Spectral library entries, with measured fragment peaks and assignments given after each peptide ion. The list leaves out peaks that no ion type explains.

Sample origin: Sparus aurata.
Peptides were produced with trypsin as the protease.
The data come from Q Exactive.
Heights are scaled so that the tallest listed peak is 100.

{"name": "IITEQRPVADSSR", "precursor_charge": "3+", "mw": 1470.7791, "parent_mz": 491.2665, "peaks": [[102.0552, 24, "Imm-E"], [112.0871, 11, "Imm-R-NH3"], [175.1186, 52, "y1"], [199.1801, 61, "a2"], [227.1750, 9, "b2"], [349.1827, 36, "y3"], [508.2673, 22, "y9^2"], [623.3118, 100, "y11^2"], [679.8530, 21, "y12^2"], [680.3550, 21, "y12^2+i"], [713.3560, 28, "y7-H2O"], [731.3676, 52, "y7"]]}
Probability: 99%

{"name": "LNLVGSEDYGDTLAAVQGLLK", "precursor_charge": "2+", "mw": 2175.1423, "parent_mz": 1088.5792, "peaks": [[200.1389, 8, "a2"], [211.1074, 8, "b2-NH3"], [228.1339, 100, "b2"], [260.1962, 7, "y2"], [285.1555, 6, "int VQG"], [299.1713, 4, "int AVQ"], [323.2072, 4, "b3-H2O"], [327.2024, 6, "int NLV"], [341.2174, 65, "b3"], [412.2570, 4, "int QGLL"], [412.2906, 7, "y4-H2O"], [430.3001, 16, "y4"], [440.2870, 7, "b4"], [541.3365, 10, "y5-NH3"], [558.3605, 15, "y5"], [657.4256, 19, "y6"], [728.4656, 20, "y7"], [799.5002, 22, "y8"], [912.5839, 6, "y9"], [1013.6332, 16, "y10"], [1128.6660, 5, "y11"], [1185.6802, 27, "y12"], [1348.7435, 16, "y13"], [1463.7780, 19, "y14"], [1592.8153, 7, "y15"], [1679.8376, 8, "y16"], [1736.8655, 38, "y17"]]}
Probability: 99%

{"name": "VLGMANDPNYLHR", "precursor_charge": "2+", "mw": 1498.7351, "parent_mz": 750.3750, "peaks": [[104.0527, 8, "Imm-M"], [110.0710, 3, "Imm-H"], [136.0750, 57, "Imm-Y"], [161.0735, 3, "int GM-CO"], [175.1180, 19, "y1"], [185.1638, 37, "a2"], [186.0862, 4, "int AN"], [189.0681, 10, "int GM"], [213.1586, 18, "b2"], [230.0759, 3, "int ND"], [260.1049, 6, "int GMA"], [270.1796, 38, "b3"], [301.1129, 6, "int AND"], [302.1512, 5, "int LGM"], [312.1759, 14, "y2"], [373.1885, 4, "int LGMA"], [400.2115, 5, "y6^2"], [425.2596, 9, "y3"], [550.2647, 4, "y9^2"], [588.3220, 4, "y4"], [644.2933, 4, "y11^2"], [644.7961, 4, "y11^2+i"], [782.3896, 6, "y6-NH3"], [799.4160, 100, "y6"], [914.4424, 11, "y7"], [1028.4851, 18, "y8"], [1099.5234, 22, "y9"], [1230.5630, 3, "y10"], [1287.5829, 22, "y11"]]}
Probability: 99%